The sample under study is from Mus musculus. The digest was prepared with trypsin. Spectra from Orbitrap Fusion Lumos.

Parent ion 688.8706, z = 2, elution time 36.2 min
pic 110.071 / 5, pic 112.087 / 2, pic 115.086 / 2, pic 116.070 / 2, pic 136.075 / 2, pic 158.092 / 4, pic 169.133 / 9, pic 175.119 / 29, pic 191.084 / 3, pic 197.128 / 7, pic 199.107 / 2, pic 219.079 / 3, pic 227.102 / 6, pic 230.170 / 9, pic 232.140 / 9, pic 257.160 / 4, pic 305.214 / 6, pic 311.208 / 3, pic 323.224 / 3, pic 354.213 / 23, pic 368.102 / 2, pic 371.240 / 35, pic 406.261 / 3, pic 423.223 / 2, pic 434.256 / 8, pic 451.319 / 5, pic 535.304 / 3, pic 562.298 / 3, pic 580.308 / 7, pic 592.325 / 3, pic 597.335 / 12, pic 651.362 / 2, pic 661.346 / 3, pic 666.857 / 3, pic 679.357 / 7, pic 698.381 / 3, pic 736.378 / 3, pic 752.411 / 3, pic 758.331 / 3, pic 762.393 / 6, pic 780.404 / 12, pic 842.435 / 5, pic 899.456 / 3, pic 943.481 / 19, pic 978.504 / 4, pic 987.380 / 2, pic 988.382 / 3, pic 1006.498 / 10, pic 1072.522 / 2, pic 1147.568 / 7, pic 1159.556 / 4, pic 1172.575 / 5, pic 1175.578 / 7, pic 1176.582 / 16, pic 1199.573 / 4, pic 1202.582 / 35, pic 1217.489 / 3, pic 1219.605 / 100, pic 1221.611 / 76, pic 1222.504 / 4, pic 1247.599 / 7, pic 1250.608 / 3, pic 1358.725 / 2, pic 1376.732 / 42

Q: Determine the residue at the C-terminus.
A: R, that is, arginine.

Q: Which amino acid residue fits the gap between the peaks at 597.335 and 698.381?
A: The gap comes to 101.046. The residue that fits is threonine (T), residue mass 101.048.

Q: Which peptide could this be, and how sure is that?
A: [TMTpro]-ETGSTPEPVR (99%)

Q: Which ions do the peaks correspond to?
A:
y1	175.119
y3	371.240
y5	597.335
y6	698.381
y8	842.435
y9	943.481
b1	434.256
b2	535.304
b3	592.325
b4	679.357
b5	780.404
b7	1006.498
y1-NH3	158.092
y2-NH3	257.160
y3-NH3	354.213
y5-NH3	580.308
b4-H2O	661.346
b5-H2O	762.393
a1	406.261
a4	651.362
a5	752.411
a7	978.504
precursor	1376.732
internal-PEPV	423.223
immonium R-NH3	112.087
whole tag	305.214

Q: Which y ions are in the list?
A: y1, y3, y5, y6, y8 and y9.